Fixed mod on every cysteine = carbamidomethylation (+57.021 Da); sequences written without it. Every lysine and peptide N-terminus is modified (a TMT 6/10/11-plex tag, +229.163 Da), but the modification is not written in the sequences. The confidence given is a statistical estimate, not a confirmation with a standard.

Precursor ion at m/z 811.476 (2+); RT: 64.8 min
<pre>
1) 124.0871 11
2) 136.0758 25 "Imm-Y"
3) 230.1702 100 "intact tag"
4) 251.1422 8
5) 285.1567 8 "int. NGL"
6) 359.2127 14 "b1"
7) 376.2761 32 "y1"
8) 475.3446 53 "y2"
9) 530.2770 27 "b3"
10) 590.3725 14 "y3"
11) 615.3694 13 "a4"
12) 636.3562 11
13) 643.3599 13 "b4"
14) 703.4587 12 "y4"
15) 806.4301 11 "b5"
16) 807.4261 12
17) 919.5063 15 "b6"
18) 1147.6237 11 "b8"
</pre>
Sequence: ENGLYLIDVK (high, 99%)
Molecular formula: C69[13C]8H126N14[15N]2O21; Bond coverage: 8 of 9; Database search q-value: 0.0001; Source protein: Filamin-A isoform X1 (flna, A0A8M3AYA1); Protein's organism: Danio rerio; Stretches of unproven order: N2-G3

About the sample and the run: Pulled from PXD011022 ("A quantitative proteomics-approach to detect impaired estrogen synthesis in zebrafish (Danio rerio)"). The sample was taken from Danio rerio. Recorded for this sample: material: testis; time: 21 days exposure. The peptides come from proteins digested with trypsin. The mass spectrometer used for acquisition was Q Exactive.